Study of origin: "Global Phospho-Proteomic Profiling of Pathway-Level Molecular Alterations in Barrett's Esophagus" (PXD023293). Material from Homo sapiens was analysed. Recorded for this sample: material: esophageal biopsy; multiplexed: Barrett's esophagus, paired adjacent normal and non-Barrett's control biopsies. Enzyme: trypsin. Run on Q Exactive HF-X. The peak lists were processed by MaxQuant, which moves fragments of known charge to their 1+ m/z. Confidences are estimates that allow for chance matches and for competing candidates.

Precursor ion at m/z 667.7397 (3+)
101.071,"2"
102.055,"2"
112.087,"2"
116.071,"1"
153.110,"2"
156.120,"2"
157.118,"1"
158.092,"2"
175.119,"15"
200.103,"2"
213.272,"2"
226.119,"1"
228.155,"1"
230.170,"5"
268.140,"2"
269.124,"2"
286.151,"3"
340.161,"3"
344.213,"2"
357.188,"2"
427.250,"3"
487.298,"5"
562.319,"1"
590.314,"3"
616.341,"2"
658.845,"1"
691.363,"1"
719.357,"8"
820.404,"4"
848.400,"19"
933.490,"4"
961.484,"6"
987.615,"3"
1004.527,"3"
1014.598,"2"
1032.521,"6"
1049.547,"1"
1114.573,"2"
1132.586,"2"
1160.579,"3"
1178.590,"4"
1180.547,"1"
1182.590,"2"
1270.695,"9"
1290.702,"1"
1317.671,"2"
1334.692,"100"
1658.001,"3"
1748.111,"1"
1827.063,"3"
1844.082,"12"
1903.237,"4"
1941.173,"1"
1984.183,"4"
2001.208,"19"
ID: (+229.16)-NPK(+229.16)TDK(+229.16)LVNER
Probability: 90%
Formula: C79[13C]12H156N21[15N]3O25 | Calculated mass: 2000.1987 Da | Precursor mass error: -0.7 ppm | From protein: Sodium/potassium-transporting ATPase subunit alpha-1 (ATP1A1, P05023) | Taxon: Homo sapiens | Order not shown by the fragments: P2-D5, K6-E10
Annotation: 102.055 -> imm E; 112.087 -> imm R-NH3; 158.092 -> y1-NH3+; 175.119 -> y1+; 230.170 -> intact tag; 286.151 -> y2-H2O+; 344.213 -> b1+; 987.615 -> y6+; 1014.598 -> b5+; 1658.001 -> y10+; 2001.208 -> precursor+